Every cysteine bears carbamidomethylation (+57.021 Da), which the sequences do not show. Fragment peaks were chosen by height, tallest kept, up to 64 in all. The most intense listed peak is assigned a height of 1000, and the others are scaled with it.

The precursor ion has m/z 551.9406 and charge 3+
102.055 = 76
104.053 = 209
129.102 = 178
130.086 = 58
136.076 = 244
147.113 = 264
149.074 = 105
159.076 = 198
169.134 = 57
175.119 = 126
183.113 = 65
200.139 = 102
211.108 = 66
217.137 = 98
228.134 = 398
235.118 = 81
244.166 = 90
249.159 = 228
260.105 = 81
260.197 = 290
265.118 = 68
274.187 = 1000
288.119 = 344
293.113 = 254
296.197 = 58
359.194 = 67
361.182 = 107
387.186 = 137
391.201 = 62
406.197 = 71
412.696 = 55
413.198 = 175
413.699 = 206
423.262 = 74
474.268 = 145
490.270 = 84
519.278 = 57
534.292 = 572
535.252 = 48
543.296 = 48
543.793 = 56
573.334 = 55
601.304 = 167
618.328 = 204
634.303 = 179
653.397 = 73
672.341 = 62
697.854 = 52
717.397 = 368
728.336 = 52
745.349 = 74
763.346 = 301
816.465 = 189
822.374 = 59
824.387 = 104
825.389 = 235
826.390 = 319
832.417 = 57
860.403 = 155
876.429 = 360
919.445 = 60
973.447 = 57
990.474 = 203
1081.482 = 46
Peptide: MQPHQLSSGDVIADR
Certainty: 90%
Calculated mass: 1652.7941 Da
Error: +3.6 ppm
Cleavages seen: 7 of 14
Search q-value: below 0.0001
Precursor neutral mass: 1652.800 Da
Residues whose order the peaks leave open: M1-Q2, P3-L6, S8-D10, A13-D14
Interpreted peaks:
104.053,immonium M
175.119,y1
260.105,b2
361.182,y3
474.268,y4
573.334,y5
697.854,y13++
832.417,y8
919.445,y9
1081.482,b10
Probable co-eluting peptide: INIEDDGTVK [z=2] - y1 147.113, b2 228.134, y5 519.278, y6 634.303, y7 763.346, y8 876.429, y9 990.474

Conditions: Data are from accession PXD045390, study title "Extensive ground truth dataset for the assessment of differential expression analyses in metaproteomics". A ground-truth metaproteomics dataset built to benchmark statistical methods for differential protein abundance. Six microbes were grown in biological quadruplicate under one or two conditions (temperature, light, medium, or closely related strains) and their peptides were mixed at defined ratios into three background matrices (mouse feces, sterile corn root, gnotobiotic mouse feces), giving 13 mixes of different complexity in quadruplicate; pure cultures were also measured. enzyme=trypsin. The instrument was Orbitrap Exploris 480, and the fragmentation method was HCD.